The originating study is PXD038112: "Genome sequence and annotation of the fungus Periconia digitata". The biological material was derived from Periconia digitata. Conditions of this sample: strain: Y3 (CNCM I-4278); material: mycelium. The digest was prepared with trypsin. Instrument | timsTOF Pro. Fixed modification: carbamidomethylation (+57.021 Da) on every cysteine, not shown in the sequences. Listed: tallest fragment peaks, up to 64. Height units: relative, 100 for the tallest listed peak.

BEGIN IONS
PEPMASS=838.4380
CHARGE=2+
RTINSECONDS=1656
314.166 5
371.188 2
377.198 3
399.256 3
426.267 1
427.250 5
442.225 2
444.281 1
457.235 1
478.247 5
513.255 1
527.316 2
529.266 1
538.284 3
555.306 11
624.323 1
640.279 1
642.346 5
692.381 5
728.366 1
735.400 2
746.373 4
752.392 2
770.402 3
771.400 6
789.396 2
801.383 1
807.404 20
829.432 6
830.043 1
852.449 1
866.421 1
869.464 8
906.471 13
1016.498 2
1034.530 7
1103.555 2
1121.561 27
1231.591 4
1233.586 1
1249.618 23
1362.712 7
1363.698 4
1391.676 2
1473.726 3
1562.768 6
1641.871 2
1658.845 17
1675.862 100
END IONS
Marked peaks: y3 at 377.198 | y4 at 478.247 | y6 at 692.381 | y7 at 807.404 | y8 at 906.471 | y9 at 1034.530 | y10 at 1121.561 | y11 at 1249.618 | y12 at 1362.712 | y13 2+ at 746.373 | y14 at 1562.768 | b3 at 314.166 | b4 at 427.250 | b5 at 555.306 | b6 at 642.346 | b7 at 770.402 | b8 at 869.464 | y7-H2O at 789.396 | y9-H2O at 1016.498 | y10-H2O at 1103.555 | y11-H2O at 1231.591 | y13-H2O at 1473.726 | b5-NH3 at 538.284 | b6-H2O at 624.323 | b7-H2O at 752.392 | b8-NH3 at 852.449 | a4 at 399.256 | a5 at 527.316 | p-H2O 2+ at 829.432 | p at 1675.862 | int. ELQ at 371.188 | int. AELQ at 442.225 | int. LQSQ at 457.235
Plausible peptides:
1. LAELQSQVDTLTTEK, probability 99%
Mods: none
Calculated mass: 1674.8676 Da
Mass error: -3.7 ppm
Bond coverage: 11 of 14
Protein match: Uncharacterized protein (PDIGIT_LOCUS7175, A0A9W4UFV2)
Observed mass: 1674.861 Da